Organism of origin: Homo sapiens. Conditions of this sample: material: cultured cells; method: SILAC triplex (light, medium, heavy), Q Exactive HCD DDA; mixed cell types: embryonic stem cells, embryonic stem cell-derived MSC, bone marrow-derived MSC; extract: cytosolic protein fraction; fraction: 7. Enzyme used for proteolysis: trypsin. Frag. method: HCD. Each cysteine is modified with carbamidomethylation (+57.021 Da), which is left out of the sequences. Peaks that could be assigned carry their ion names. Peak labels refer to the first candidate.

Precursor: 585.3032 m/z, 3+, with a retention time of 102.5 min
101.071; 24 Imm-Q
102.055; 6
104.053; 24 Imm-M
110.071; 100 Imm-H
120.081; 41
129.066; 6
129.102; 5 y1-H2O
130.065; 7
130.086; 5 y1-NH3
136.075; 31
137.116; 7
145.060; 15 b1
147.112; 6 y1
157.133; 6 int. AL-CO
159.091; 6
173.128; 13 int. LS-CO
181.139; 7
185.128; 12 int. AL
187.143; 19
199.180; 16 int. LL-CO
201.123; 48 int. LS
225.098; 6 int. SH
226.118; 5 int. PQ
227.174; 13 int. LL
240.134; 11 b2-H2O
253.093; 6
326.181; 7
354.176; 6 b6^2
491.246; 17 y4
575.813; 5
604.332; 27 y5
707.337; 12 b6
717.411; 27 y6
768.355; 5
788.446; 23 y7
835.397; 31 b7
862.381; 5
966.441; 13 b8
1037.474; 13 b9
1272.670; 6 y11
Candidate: [+43.0058]-TLSHPQQMALLDQTK
Match confidence: high, 99%
Lower-ranked matches: nothing close
Modifications: carbamylation on the N-terminus; Elemental formula: C74H124N22O25S; Calculated mass: 1752.8829 Da; Error: +2.8 ppm; Share of listed intensity explained: 75%; Bonds covered: 9 of 14; From protein: Talin-1 (TLN1, Q9Y490)